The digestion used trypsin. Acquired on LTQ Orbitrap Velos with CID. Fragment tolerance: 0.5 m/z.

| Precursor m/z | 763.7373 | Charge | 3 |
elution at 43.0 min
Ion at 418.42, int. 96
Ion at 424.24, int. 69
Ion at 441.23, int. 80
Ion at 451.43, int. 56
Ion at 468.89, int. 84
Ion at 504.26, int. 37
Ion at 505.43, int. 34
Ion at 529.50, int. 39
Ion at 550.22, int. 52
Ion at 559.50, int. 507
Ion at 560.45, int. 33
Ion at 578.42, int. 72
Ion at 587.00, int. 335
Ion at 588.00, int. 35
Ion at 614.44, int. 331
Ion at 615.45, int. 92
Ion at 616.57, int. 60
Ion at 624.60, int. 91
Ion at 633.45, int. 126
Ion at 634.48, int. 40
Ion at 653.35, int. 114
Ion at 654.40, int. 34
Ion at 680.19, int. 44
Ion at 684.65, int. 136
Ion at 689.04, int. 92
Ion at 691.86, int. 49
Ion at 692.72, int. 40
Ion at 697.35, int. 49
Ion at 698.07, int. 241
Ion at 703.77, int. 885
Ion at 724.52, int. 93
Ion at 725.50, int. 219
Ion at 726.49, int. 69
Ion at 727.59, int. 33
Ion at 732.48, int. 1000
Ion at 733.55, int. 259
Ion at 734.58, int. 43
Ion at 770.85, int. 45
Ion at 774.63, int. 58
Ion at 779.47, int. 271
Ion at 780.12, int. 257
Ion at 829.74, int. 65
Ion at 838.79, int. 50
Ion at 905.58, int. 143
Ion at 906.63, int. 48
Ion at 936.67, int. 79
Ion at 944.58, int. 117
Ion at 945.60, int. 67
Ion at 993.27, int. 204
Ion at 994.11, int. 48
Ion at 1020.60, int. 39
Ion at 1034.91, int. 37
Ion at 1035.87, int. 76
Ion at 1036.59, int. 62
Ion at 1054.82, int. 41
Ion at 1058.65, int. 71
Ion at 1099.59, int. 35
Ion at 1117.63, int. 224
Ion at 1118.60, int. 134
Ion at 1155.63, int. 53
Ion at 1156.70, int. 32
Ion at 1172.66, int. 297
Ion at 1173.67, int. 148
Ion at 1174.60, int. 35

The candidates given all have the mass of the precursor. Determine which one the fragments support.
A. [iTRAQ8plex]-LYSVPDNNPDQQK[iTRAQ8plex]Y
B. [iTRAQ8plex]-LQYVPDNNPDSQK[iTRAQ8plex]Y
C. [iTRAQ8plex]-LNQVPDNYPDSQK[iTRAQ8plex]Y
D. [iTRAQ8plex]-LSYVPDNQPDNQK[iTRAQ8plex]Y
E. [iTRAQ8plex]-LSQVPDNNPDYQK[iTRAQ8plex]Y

Candidate E. Per candidate, the matched b and y ions number 4 for A, 11 for B, 6 for C, 5 for D and 17 for E.

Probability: 0.99
Fragment annotation: 732.48 b_4+, 559.50 y_6++, 587.00 b_8++, 614.44 y_2+, 1172.66 b_8+, 779.47 y_10++, 733.55 b_4+ iso1, 1117.63 y_6+, 725.50 y_3-NH3+, 1173.67 b_8+ iso1, 905.58 y_4+, 1118.60 y_6+ iso1, 633.45 b_3+, 944.58 b_6+, 418.42 b_1+, 724.52 y_3-H2O+, 936.67 y_13++, 1058.65 b_7+, 726.49 y_3-NH3+ iso1, 945.60 b_6+ iso1, 1155.63 b_8-NH3+, 906.63 y_4+ iso1, 634.48 b_3+ iso1, 1020.60 y_5+, 1099.59 y_6-H2O+, 1156.70 b_8-NH3+ iso1